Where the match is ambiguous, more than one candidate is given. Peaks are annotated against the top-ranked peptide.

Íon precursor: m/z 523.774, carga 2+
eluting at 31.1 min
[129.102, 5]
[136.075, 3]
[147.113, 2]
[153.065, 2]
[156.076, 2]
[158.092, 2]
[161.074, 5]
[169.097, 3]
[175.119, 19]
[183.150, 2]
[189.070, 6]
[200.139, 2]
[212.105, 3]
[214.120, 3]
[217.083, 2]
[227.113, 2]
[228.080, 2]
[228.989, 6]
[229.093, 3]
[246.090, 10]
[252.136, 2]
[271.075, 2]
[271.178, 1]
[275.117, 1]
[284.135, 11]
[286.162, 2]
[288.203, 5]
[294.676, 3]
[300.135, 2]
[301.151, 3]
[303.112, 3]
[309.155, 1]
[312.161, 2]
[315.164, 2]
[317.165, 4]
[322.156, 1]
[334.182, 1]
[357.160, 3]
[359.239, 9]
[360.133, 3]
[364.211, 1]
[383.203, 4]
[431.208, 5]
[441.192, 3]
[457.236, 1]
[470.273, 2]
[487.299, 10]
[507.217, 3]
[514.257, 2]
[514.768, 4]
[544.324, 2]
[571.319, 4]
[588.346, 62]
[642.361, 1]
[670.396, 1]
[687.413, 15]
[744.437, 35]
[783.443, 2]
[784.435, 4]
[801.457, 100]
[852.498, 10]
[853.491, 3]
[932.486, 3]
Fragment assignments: 158.092 is y1-NH3, 161.074 is int(GM-CO), 175.119 is y1, 189.070 is int(GM), 214.120 is int(GGV), 228.080 is b3-H2O, 246.090 is b3, 271.178 is y2-NH3, 275.117 is a4, 286.162 is y5-NH3++, 288.203 is y2, 294.676 is y5++, 301.151 is int(TQA), 303.112 is b4, 315.164 is int(GGVT), 359.239 is y3, 360.133 is b5, 364.211 is y7-NH3++, 441.192 is b6-H2O, 470.273 is y4-NH3, 487.299 is y4, 514.768 is p-H2O++, 571.319 is y5-NH3, 588.346 is y5, 687.413 is y6, 744.437 is y7, 783.443 is y8-H2O, 784.435 is y8-NH3, 801.457 is y8
Peptide call: GGMGGVTQALR (confidence 0.99)
Modifications: none; Elemental formula: C42H75N15O14S; Monoisotopic mass: 1045.5339 Da; Share of listed intensity explained: 76%; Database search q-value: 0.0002; Neutral mass: 1045.533 Da; Order taken from the database: G1-M3

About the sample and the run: The enzyme used for digestion was trypsin. Acquired on Orbitrap Exploris 480 with HCD.